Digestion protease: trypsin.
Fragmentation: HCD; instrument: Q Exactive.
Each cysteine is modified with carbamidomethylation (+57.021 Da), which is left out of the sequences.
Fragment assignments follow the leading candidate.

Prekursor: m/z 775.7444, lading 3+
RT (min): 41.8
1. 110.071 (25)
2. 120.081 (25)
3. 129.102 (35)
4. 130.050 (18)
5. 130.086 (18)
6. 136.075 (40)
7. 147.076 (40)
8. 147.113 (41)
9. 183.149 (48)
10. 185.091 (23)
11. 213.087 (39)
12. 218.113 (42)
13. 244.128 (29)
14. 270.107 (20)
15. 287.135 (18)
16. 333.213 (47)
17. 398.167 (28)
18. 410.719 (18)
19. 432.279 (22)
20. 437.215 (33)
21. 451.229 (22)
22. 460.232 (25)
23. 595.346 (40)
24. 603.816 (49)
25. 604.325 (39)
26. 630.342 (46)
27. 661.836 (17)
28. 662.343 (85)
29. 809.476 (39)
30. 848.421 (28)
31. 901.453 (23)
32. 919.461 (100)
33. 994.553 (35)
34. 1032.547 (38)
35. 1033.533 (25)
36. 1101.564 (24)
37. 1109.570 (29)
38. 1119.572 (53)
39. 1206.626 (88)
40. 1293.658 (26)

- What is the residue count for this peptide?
  22 residues long.

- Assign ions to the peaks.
  y1	147.113
y3	333.213
y4	432.279
y5	595.346
y7	809.476
y9	994.553
y10	1109.570
y11	1206.626
y11^2	603.816
y12	1293.658
b4	437.215
b8	848.421
b9	919.461
b9^2	460.232
b10	1032.547
b11	1119.572
y1-H2O	129.102
y1-NH3	130.086
b9-H2O	901.453
b9-H2O^2	451.229
b11-H2O	1101.564
int(SP)	185.091
int(PD)	213.087
int(PDG)	270.107
int(GQT)	287.135
int(PDGQ)	398.167
imm. H	110.071
imm. Y	136.075

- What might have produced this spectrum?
  TPTHPNSLALSPDGQTLYVSVK (confidence 99%)

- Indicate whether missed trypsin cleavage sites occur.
  It has none.

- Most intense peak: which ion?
  Identity of m/z 919.461: b9 - the first 9 residues (TPTHPNSLA), charge 1+.

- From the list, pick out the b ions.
  b4, b8, b9, b10 and b11.

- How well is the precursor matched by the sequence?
  The m/z calculates to 775.7410, so the error is +4.4 ppm.